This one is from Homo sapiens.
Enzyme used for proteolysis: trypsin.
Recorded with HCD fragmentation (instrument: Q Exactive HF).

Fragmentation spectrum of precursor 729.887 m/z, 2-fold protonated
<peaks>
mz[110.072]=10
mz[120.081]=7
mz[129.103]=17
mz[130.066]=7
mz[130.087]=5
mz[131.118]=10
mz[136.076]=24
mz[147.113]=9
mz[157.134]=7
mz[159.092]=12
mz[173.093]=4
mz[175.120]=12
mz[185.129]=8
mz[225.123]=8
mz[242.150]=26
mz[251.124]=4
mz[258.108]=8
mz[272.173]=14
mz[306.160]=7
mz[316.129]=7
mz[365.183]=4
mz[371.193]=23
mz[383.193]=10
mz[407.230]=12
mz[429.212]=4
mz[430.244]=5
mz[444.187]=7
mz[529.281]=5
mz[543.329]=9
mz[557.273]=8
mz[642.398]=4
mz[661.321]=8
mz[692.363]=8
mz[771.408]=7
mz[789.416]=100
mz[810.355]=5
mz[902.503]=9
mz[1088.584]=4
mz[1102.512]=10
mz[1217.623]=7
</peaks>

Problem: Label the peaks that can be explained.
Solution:
- 129.103: y1-H2O
- 130.087: y1-NH3
- 136.076: immonium Y
- 147.113: y1
- 159.092: immonium W
- 225.123: b2-NH3
- 242.150: b2
- 258.108: int(QE)
- 316.129: int(EW)
- 371.193: b3
- 383.193: int(PPST)
- 407.230: y3
- 429.212: int(EWI)
- 444.187: int(QEW)
- 529.281: a4
- 557.273: b4
- 692.363: y6
- 771.408: y7-H2O
- 789.416: y7
- 902.503: y8
- 1088.584: y9
- 1217.623: y10

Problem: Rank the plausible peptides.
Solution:
- IQEWIPPSTPYK 99%

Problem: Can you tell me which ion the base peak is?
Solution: The signal at m/z 789.416 is annotated y7: the last 7 residues (PPSTPYK), charge 1+.

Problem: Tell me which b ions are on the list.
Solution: b2, b3 and b4.

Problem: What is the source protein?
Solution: NADH dehydrogenase [ubiquinone] 1 alpha subcomplex subunit 12 (NDUFA12, Q9UI09), residues 134 to 145.